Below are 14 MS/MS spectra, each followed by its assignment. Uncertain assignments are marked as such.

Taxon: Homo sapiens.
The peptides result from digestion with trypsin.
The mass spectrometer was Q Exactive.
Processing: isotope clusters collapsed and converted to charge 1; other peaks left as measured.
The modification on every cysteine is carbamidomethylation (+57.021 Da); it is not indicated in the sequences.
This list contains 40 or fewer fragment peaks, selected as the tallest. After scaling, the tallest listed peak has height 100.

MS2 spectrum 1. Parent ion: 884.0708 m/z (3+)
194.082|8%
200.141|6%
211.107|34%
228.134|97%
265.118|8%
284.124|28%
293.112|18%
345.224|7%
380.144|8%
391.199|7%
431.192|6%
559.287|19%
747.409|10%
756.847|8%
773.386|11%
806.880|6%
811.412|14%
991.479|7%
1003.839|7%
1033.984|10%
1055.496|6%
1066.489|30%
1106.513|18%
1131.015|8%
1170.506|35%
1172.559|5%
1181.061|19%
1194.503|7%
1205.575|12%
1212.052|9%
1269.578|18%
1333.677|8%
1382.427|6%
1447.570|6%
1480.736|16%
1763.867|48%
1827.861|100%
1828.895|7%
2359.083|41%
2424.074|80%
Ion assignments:
200.141: a2
211.107: b2-NH3
228.134: b2
265.118: int(YE-CO)
284.124: int(PAD)
293.112: int(YE)
345.224: y3
380.144: int(YES)
391.199: b3
431.192: int(PADF)
559.287: int(PADFK)
747.409: y7-CH4SO
811.412: y7
991.479: y9-CH4SO
1055.496: y9
1106.513: y10-CH4SO
1170.506: y10
1205.575: y11-CH4SO
1212.052: y21 2+
1269.578: y11
1333.677: y12-CH4SO
1480.736: y13-CH4SO
1763.867: y16-CH4SO
1827.861: y16
2359.083: y21-CH4SO
Best hit: VQYESSEPADFKVDEDGM(ox)VYAVR (0.90)

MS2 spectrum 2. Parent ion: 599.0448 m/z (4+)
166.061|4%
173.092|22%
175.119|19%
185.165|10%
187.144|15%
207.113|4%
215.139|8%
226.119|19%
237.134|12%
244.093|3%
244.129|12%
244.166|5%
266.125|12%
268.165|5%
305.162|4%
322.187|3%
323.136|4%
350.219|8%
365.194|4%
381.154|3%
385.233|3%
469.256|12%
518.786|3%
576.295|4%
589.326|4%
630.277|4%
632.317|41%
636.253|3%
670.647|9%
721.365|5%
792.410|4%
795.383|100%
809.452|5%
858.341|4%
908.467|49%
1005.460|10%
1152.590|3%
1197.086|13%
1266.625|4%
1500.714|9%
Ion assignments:
173.092: b2
175.119: y1
187.144: int(TI-CO)
215.139: int(TI)
237.134: int(VH)
244.093: int(QD)
244.129: int(DK)
266.125: int(HQ)
268.165: b3-H2O
305.162: y2-NH3
322.187: y2
350.219: int(IVH)
365.194: int(VHQ)
381.154: int(HQD)
469.256: y3
518.786: y7 2+
576.295: y8 2+
632.317: y4
795.383: y5
908.467: y6
1197.086: parent 2+
1266.625: y9
1500.714: y11
Best hit: ATIVHQDQAYDDKIYYFFR (0.99)

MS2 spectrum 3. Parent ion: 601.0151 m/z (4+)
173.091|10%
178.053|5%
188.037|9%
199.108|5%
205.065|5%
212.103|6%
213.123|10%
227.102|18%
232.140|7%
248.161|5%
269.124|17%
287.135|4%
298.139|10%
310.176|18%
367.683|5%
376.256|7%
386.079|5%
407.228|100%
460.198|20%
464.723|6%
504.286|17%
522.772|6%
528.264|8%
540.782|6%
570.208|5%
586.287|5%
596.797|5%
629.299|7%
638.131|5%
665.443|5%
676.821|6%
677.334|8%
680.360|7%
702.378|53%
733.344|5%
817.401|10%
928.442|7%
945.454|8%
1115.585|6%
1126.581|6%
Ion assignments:
205.065: b2
248.161: y2
376.256: y3
464.723: y8-NH3 2+
522.772: y9 2+
570.208: b12 2+
702.378: y6
817.401: y7
928.442: y8-NH3
945.454: y8
1115.585: y10
Best hit: GM(ox)DSCKGDSGGAFAVQDPNDKTK (0.90)

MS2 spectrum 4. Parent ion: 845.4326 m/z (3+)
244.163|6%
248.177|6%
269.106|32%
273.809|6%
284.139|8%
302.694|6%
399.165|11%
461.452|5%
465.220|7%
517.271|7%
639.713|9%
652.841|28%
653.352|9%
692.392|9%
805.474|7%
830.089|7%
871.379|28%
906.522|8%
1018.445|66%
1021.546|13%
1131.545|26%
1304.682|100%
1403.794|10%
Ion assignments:
269.106: b2
284.139: int(PW)
399.165: int(PWD)
465.220: b4-H2O
652.841: y11 2+
692.392: y6
805.474: y7
871.379: b7
906.522: y8
1018.445: b8
1021.546: y9
1304.682: y11
Best hit: MHITLCDFIVPWDTLSTTQKK (0.90)

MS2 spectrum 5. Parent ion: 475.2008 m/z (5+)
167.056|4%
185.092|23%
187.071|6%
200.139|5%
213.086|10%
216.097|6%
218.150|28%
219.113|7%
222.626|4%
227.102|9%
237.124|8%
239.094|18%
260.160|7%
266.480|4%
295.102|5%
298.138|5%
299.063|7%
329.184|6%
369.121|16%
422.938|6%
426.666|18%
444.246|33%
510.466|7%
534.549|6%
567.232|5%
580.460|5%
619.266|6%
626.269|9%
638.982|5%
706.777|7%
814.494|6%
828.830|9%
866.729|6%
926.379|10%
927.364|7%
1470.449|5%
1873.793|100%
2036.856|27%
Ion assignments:
187.071: b2
200.139: y2-H2O
218.150: y2
222.626: y4 2+
329.184: y3-H2O
444.246: y4
Best hit: GESLMGEVATDWM(ox)DTECPEAK (0.30); GESLM(ox)GEVATDWMDTECPEAK (0.25); another sequence or form (0.45)
Positional isomers that this scan does not fully resolve.

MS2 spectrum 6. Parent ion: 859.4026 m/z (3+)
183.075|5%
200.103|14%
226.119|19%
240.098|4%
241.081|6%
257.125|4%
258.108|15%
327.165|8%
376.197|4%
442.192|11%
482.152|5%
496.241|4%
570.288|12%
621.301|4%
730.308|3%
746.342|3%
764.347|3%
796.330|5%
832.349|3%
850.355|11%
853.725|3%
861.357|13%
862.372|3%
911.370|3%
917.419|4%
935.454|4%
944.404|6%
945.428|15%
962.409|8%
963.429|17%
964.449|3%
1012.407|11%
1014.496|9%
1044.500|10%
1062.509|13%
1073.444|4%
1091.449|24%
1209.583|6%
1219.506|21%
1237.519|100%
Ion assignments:
376.197: b3-NH3
570.288: b9-H2O 2+
853.725: parent-NH3 3+
861.357: y6
944.404: y7-H2O
962.409: y7
1044.500: b8
1073.444: y8-H2O
1091.449: y8
Best hit: YKTFM(ox)IDEILSKETCDYFEK (0.90)

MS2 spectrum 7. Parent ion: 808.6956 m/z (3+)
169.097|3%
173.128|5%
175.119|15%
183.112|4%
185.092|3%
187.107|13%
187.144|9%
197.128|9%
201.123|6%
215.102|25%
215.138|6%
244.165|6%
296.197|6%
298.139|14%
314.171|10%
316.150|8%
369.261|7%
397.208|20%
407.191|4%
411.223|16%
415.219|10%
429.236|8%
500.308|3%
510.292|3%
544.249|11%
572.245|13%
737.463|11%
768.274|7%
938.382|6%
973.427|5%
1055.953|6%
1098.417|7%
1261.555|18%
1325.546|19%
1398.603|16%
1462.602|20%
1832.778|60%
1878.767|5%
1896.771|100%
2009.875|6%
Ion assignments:
173.128: int(VT-CO)
175.119: y1
183.112: int(VT-H2O)
185.092: int(PS)
187.107: a2
187.144: int(TL-CO)
197.128: int(TL-H2O)
201.123: int(VT)
215.102: b2
215.138: int(TL)
298.139: int(DVT-H2O)
314.171: b3
316.150: int(DVT)
397.208: b4-H2O
415.219: b4
429.236: int(DVTL)
510.292: b5-H2O
544.249: y5-CH4SO
572.245: int(PSSYH)
768.274: y6
938.382: y8
1055.953: y19 2+
1098.417: y9
1325.546: y12
1398.603: y13-CH4SO
1462.602: y13
1832.778: y17-CH4SO
1878.767: y17-H2O
1896.771: y17
2009.875: y18
Best hit: VDVTLPSSYHGAVCGLCGNM(ox)DR (0.90)

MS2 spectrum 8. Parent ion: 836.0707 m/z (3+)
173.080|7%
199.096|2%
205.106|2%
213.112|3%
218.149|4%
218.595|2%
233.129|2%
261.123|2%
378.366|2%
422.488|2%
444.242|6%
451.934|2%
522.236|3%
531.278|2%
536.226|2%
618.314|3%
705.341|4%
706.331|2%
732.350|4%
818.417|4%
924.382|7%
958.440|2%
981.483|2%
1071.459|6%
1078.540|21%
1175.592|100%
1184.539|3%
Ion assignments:
218.149: y2
233.129: int(PY-CO)
261.123: int(PY)
444.242: y4
531.278: y5
536.226: b9 2+
618.314: y6
705.341: y7
706.331: b12-NH3 2+
818.417: y8
924.382: b8
981.483: y9
1071.459: b9
1078.540: y10
1175.592: y11
1184.539: b10
Best hit: NDKQMSYGFLFPPYLSSSPEAK (0.99)

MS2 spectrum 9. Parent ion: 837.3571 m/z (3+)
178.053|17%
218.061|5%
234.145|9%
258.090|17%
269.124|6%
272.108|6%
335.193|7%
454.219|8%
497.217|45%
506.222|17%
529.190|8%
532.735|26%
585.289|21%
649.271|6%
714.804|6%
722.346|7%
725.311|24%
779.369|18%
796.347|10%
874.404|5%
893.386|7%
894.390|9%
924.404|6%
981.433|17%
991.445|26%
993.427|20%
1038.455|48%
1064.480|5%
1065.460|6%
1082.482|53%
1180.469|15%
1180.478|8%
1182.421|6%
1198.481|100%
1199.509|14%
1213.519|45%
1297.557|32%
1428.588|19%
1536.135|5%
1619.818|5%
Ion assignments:
234.145: y2
532.735: b9 2+
585.289: y5
796.347: y7-H2O
1064.480: b9
1428.588: y12-H2O
Best hit: RKFSM(ox)EPGDEDLDCDNDHVSK (0.60); another sequence or form (0.40)

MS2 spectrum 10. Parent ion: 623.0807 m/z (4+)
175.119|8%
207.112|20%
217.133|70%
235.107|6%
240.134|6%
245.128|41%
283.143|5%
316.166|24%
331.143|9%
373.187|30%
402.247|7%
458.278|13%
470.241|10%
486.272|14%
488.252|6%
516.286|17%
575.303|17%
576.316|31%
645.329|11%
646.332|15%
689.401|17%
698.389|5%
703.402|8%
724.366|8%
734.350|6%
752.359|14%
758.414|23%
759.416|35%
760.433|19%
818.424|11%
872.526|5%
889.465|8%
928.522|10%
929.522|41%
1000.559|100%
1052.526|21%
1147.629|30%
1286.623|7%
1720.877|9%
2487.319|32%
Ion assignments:
470.241: b5-H2O
486.272: y10-H2O 2+
488.252: b5
576.316: y5
689.401: y6
698.389: b7
760.433: y7
1720.877: y18
Best hit: GPSVFPLAPSSKSTSGGTAALGCLVK (0.60); another sequence or form (0.40)

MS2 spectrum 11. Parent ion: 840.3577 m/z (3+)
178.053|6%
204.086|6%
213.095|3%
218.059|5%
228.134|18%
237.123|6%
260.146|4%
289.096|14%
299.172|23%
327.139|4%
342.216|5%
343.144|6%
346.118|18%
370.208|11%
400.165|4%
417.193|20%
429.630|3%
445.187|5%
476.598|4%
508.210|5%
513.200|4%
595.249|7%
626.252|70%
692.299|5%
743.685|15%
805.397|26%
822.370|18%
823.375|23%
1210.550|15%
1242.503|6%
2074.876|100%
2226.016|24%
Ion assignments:
218.059: b2
228.134: int(AGV)
289.096: b3
346.118: b4
417.193: a5
445.187: b5
595.249: y6
2074.876: y18
Best hit: CGAGVPHCERDDCSLPLSCGSGK (0.90)

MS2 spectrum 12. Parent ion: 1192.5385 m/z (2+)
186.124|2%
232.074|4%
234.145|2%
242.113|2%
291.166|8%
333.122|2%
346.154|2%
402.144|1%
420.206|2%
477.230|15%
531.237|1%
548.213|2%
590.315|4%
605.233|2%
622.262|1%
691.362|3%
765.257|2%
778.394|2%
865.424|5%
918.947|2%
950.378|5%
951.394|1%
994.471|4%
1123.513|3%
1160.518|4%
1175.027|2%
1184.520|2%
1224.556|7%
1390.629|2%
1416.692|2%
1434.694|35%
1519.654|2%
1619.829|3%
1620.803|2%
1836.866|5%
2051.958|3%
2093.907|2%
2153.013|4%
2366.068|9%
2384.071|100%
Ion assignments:
186.124: int(GK)
232.074: b2
234.145: y2
291.166: y3
333.122: b3
346.154: int(CGK)
402.144: b4-H2O
420.206: y4
477.230: y5
548.213: b5
590.315: y6
605.233: b6
691.362: y7
765.257: b7
778.394: y8
865.424: y9
918.947: y18 2+
950.378: b9
994.471: y10
1123.513: y11
1160.518: b11
1224.556: y12
1416.692: y14-H2O
1434.694: y14
1519.654: b14
1619.829: y16
1836.866: y18
2051.958: y20
2093.907: b20
2153.013: y21
2384.071: parent
Best hit: ACTSQGCGKPITEESSTLGEGSK (0.99)

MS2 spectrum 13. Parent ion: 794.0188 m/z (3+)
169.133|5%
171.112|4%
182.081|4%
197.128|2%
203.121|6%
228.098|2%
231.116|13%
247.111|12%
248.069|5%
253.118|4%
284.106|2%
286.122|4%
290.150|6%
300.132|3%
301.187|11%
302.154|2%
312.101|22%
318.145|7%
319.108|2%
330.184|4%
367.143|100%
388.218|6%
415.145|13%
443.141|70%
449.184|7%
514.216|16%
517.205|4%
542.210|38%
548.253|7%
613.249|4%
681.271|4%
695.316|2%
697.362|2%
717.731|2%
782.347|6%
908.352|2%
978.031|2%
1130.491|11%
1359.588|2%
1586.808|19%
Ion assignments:
248.069: b2
301.187: y3
319.108: b3
388.218: y4
548.253: y5
695.316: y6
782.347: y7
908.352: b9
1130.491: y10
1359.588: y13
Best hit: SCASSAACLIASAGYQSFCSPGK (0.90)

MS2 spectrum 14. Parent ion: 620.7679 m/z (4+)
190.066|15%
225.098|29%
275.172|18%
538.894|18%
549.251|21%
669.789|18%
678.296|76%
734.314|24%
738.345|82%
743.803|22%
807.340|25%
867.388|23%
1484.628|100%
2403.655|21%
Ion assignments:
225.098: b2
275.172: y2
549.251: b9 2+
669.789: b11-NH3 2+
678.296: b11 2+
738.345: y6
807.340: b13 2+
867.388: y7
1484.628: b12
Best hit: HSEKSQREDEEEEEGENYQK (0.90)